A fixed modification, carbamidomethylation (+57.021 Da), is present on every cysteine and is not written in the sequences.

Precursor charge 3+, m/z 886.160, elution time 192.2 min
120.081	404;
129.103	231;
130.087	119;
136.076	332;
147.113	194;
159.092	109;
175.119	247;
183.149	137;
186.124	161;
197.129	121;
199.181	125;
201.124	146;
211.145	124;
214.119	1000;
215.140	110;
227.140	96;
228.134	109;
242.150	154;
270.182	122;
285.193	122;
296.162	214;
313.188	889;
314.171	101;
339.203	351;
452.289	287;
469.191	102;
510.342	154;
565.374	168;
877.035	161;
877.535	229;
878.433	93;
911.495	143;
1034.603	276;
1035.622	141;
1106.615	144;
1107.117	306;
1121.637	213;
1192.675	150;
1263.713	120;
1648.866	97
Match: [Carbamyl]-AVVMPLQLIQEQAASPNAEIHILK (fairly high)
Molecular formula: C118H198N32O35S; Calculated mass: 2655.4418 Da; Backbone bonds with an ion: 10 of 23; Measured neutral mass: 2655.458 Da
Marked peaks:
120.081	404 <?>;
129.103	231 <y1-H2O>;
130.087	119 <y1-NH3>;
136.076	332 <?>;
147.113	194 <y1>;
159.092	109 <?>;
175.119	247 <?>;
183.149	137 <internal PL-CO>;
186.124	161 <a2>;
197.129	121 <?>;
199.181	125 <?>;
201.124	146 <?>;
211.145	124 <internal PL>;
214.119	1000 <b2>;
215.140	110 <?>;
227.140	96 <?>;
228.134	109 <?>;
242.150	154 <internal LQ>;
270.182	122 <?>;
285.193	122 <a3>;
296.162	214 <internal AEI-H2O>;
313.188	889 <b3>;
314.171	101 <internal AEI>;
339.203	351 <internal PLQ>;
452.289	287 <internal PLQL>;
469.191	102 <?>;
510.342	154 <y4>;
565.374	168 <internal PLQLI>;
877.035	161 <?>;
877.535	229 <?>;
878.433	93 <?>;
911.495	143 <?>;
1034.603	276 <y9>;
1035.622	141 <?>;
1106.615	144 <?>;
1107.117	306 <y20++>;
1121.637	213 <y10>;
1192.675	150 <y11>;
1263.713	120 <y12>;
1648.866	97 <y15>

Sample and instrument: Sample source (organism): Homo sapiens. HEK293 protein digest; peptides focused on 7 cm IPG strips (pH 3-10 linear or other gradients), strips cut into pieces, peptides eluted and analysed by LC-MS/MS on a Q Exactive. The sample: run type: fraction series; strain: HEK293; material: cells; dose: 250 µg peptide; fraction: 03. The digest was prepared with trypsin. Precursor fragmentation: HCD.